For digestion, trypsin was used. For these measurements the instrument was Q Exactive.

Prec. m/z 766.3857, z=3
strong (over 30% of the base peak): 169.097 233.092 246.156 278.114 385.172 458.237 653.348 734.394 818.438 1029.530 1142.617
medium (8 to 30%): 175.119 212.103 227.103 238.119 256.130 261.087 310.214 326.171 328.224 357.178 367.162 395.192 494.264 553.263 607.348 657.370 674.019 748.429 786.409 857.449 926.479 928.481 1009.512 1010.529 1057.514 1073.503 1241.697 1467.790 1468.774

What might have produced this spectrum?
YNPASEPAPEVITAAEAKPDAR, confident

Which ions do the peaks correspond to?
* 169.10 = internal PA
* 175.12 = y1
* 212.10 = internal NP
* 227.10 = internal EP
* 238.12 = internal PAS-H2O
* 246.16 = y2
* 256.13 = internal PAS
* 261.09 = b2-NH3
* 278.11 = b2
* 326.17 = internal PEV
* 385.17 = internal PASE
* 395.19 = internal EPAP
* 458.24 = y4
* 494.26 = internal PAPEV
* 553.26 = internal PASEPA
* 607.35 = internal PAPEVI
* 657.37 = y6
* 674.02 = y20+++
* 734.39 = y14++
* 786.41 = y7
* 818.44 = y16++
* 857.45 = y8
* 926.48 = y18++
* 928.48 = y9
* 1010.53 = y20++
* 1029.53 = y10
* 1142.62 = y11
* 1241.70 = y12
* 1467.79 = y14